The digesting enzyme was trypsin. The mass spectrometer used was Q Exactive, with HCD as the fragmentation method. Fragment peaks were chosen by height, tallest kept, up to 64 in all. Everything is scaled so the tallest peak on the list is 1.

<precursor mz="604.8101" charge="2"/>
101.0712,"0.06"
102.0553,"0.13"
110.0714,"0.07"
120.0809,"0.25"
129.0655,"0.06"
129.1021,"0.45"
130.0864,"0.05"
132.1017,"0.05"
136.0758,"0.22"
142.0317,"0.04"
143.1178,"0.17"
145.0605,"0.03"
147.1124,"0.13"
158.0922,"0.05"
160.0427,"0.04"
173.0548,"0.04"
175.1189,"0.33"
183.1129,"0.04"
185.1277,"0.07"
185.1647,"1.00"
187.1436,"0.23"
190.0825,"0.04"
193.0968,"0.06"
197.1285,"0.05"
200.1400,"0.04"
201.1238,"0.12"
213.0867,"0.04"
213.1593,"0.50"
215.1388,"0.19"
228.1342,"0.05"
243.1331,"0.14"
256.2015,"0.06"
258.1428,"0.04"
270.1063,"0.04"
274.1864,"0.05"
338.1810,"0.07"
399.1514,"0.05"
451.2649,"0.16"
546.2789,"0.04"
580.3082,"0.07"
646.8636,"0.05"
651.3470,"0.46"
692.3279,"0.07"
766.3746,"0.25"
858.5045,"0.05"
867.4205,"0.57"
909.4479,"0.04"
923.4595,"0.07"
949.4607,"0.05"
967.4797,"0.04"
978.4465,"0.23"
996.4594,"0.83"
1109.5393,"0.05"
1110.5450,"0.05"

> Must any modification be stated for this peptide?
No, none.

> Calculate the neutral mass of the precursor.
1207.606 Da, calculated as (m/z − 1.00728) × 2.

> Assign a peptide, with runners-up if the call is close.
VLETDAELYR
Certainty: very strong, 99%

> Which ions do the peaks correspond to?
175.1189: y(1); 338.1810: y(2); 451.2649: y(3); 580.3082: y(4); 651.3470: y(5); 766.3746: y(6); 867.4205: y(7); 996.4594: y(8); 1109.5393: y(9); 213.1593: b(2); 158.0922: y(1)-NH3; 978.4465: y(8)-H2O; 185.1647: a(2); 215.1388: internal-LE-CO; 243.1331: internal-LE; 102.0553: imm. E; 136.0758: imm. Y; 1110.5450: y(9) 13C

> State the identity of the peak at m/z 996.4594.
The m/z 996.4594 peak is y(8), meaning the last 8 residues (ETDAELYR), charge 1+.

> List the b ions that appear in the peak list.
b2.

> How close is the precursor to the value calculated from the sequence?
With a calculated m/z of 604.8115, the error comes to -2.3 ppm.